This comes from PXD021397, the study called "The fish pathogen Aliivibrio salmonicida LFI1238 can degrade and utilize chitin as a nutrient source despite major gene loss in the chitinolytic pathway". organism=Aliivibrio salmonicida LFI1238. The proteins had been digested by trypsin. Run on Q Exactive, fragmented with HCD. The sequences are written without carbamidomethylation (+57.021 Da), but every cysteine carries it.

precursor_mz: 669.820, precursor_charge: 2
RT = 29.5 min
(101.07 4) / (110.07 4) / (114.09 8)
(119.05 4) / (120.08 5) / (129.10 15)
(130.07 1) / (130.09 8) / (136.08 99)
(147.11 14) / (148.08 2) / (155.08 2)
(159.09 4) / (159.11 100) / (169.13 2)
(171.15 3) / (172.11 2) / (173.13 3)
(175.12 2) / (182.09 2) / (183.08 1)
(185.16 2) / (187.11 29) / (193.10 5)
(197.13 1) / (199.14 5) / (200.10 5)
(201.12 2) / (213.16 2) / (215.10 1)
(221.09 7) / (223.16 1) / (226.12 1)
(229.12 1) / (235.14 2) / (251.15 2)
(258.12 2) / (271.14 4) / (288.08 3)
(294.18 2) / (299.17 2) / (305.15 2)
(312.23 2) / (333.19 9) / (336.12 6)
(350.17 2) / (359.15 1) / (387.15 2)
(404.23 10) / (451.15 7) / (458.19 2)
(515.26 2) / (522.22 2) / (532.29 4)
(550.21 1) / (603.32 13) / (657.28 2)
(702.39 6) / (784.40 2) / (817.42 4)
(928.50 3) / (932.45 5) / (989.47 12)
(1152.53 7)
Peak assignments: y1 147.11 | y2 333.19 | y3 404.23 | y4 532.29 | y5 603.32 | y6 702.39 | y7 817.42 | y8 932.45 | y9 989.47 | y10 1152.53 | b2 187.11 | b3 350.17 | b5 522.22 | y1-H2O 129.10 | y1-NH3 130.09 | y4-NH3 515.26 | a2 159.11 | AQ-CO internal 172.11 | YG-CO internal 193.10 | AQ internal 200.10 | DV internal 215.10 | YG internal 221.09 | AW internal 258.12 | AQA internal 271.14 | GDD internal 288.08 | VAQ internal 299.17 | YGD internal 336.12 | GDDV internal 387.15 | YGDD internal 451.15 | immonium Q 101.07 | immonium Y 136.08 | immonium W 159.09
Call: SVYGDDVAQAWK (high)
Modified residues: none; Calculated mass: 1337.6252 Da; Share of listed intensity explained: 84%; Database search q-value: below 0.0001; Source protein: Thiamine-binding periplasmic protein (tbpA, B6EPV6); Residues: 184-195; Measured neutral mass: 1337.625 Da; Order taken from the database: S1-V2